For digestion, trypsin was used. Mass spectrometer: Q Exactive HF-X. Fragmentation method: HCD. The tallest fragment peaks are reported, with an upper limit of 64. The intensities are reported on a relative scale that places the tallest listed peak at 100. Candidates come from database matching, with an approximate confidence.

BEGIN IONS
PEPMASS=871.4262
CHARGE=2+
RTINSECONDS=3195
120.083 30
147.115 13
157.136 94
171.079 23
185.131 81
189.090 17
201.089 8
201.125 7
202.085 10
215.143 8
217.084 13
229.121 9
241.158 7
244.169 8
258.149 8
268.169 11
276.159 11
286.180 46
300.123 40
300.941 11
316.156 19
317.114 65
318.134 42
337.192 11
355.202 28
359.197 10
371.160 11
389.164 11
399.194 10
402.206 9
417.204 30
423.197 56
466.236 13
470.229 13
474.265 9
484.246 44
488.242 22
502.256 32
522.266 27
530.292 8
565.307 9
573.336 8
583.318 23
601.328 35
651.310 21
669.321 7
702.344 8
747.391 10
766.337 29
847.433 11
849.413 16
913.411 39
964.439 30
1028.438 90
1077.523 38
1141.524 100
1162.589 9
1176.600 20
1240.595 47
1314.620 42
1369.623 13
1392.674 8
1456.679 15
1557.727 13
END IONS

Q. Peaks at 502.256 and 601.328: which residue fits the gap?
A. Observed 99.072, residue mass 99.068, matched to valine (V).

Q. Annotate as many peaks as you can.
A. y1 +K = 147.115, y2 +E = 276.159, y3 +M[Oxidation] = 423.197, y4 +V = 522.266, y5 +E = 651.310, y6 +D = 766.337, y7 +F = 913.411, y8 +D = 1028.438, y9 +L = 1141.524, y10 +V = 1240.595, y12 +SE = 1456.679, y13 +T = 1557.727, b2 +AI = 185.131, b3 +T = 286.180, b5 +SE = 502.256, b6 +V = 601.328, y2-H2O = 258.149, y3-CH4SO = 359.197, y6-CH4SO = 702.344, y7-CH4SO = 849.413, y8-CH4SO = 964.439, y9-CH4SO = 1077.523, y10-CH4SO = 1176.600, y12-CH4SO = 1392.674, b3-H2O = 268.169, b4-H2O = 355.202, b5-H2O = 484.246, b6-H2O = 583.318, a2 = 157.136, a5 = 474.265, a6 = 573.336, int(TS-H2O) = 171.079, int(TS) = 189.090, int(EV-CO) = 201.125, int(IT) = 215.143, int(SE) = 217.084, int(EV) = 229.121, int(TSE-H2O) = 300.123, int(SEV) = 316.156, int(TSE) = 318.134, int(TSEV) = 417.204, F immonium = 120.083

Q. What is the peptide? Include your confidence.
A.
- AITSEVLDFDEVM[Oxidation]EK | firm

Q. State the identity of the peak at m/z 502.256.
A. m/z 502.256 is labelled b5, which refers to the first 5 residues (AITSE), charge 1+.

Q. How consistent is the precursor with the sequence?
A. Theory gives m/z 871.4137; the error is then +14.4 ppm.

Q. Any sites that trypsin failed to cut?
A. No missed cleavages.

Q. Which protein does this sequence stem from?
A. Formate acetyltransferase (pflB, A0A2X0QM41, Brochothrix thermosphacta), residues 465 to 479 (shared; other genes: 1).